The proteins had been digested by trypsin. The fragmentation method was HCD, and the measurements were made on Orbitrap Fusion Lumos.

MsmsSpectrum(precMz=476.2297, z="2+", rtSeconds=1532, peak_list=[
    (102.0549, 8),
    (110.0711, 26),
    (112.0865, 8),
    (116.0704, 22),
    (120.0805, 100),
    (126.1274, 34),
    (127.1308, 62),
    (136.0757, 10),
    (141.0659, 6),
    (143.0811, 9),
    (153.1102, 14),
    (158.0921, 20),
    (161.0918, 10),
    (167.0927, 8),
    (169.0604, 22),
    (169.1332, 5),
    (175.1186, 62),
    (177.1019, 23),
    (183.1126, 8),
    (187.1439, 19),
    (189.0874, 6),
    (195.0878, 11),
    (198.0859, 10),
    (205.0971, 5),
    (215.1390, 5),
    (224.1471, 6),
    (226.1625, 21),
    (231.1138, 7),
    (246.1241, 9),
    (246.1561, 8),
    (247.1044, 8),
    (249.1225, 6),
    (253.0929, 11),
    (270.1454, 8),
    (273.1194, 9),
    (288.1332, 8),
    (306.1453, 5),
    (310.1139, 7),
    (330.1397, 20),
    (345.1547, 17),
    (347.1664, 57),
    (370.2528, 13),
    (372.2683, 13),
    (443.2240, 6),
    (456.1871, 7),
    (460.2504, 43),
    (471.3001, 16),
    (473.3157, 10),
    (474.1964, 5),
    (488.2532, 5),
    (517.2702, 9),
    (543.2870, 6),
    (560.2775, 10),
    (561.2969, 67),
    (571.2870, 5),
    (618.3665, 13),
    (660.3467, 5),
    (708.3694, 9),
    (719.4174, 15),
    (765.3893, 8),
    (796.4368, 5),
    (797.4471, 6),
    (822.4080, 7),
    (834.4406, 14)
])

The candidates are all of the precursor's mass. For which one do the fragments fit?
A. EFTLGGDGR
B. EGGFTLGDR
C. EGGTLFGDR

Candidate B: EGGFTLGDR.

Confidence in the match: 99%
Fragment ions:
- 120.08: Imm-F
- 561.30: y5
- 175.12: y1
- 347.17: y3
- 460.25: y4
- 177.10: internal GF-CO
- 169.06: b2-H2O
- 158.09: y1-NH3
- 330.14: y3-NH3
- 187.14: internal TL-CO
- 708.37: y6
- 273.12: y2-NH3
- 102.05: a1
- 112.09: Imm-R-NH3
- 288.13: internal GFT-H2O
- 765.39: y7
- 822.41: y8
- 231.11: internal FT-H2O
- 443.22: y4-NH3
- 249.12: internal FT
- 543.29: y5-H2O
- 474.20: b5-H2O
- 215.14: internal TL
- 205.10: internal GF
- 306.15: internal GFT